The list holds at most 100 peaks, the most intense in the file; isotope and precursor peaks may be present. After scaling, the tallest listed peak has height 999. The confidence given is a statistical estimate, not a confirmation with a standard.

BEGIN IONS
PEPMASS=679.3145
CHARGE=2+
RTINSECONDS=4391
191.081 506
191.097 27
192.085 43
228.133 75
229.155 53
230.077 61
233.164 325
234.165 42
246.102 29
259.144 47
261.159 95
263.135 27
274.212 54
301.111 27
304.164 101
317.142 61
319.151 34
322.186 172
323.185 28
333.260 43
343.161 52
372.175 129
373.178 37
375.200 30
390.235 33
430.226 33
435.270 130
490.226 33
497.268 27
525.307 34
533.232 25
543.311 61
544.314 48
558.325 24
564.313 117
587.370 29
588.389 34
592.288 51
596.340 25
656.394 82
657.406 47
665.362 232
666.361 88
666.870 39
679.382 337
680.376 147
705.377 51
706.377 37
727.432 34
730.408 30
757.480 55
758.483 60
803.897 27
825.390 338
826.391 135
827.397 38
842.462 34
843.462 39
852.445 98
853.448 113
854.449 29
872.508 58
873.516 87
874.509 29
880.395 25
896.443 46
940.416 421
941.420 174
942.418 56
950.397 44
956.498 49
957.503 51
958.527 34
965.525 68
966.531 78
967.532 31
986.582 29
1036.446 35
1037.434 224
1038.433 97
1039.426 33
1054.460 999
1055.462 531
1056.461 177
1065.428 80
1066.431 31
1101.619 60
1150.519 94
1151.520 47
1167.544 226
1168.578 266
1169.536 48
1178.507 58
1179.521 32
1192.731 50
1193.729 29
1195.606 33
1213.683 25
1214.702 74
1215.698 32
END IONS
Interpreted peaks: 322.186: y2, 435.270: y3, 564.313: y4, 665.362: y5, 825.390: y6, 940.416: y7, 1054.460: y8, 1167.544: y9, 191.081: b1, 304.164: b2, 533.232: b4, 1036.446: b8, 1037.434: y8-NH3, 1150.519: y9-NH3, 228.133: int(IN), 230.077: int(ND), 233.164: int(LF-CO), 261.159: int(LF), 343.161: int(IND), 192.085: b1 isotope, 234.165: int(LF-CO) isotope, 666.361: y5 isotope, 826.391: y6 isotope, 827.397: y6 2nd isotope, 941.420: y7 isotope, 942.418: y7 2nd isotope, 1038.433: y8-NH3 isotope, 1055.462: y8 isotope, 1056.461: y8 2nd isotope, 1151.520: y9-NH3 isotope
Sequence: [Carbamyl]-FINDC[Carbamidomethyl]TELFR
Assignment confidence: very high
Formula: C59H88N16O19S
Theoretical neutral mass: 1356.6132 Da
Error: +0.9 ppm
Intensity explained: 60%
Protein match: E3 UFM1-protein ligase 1 (UFL1, O94874)
Species: Homo sapiens
Order taken from the database: F9-R10

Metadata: The biological source of the sample is Homo sapiens. Sample details: strain: BT-474; material: cultured breast cancer cells; extract: full proteome, hydrophilic strong anion exchange fractionation; fraction: 14. Proteolysis: trypsin. Fragmentation = HCD.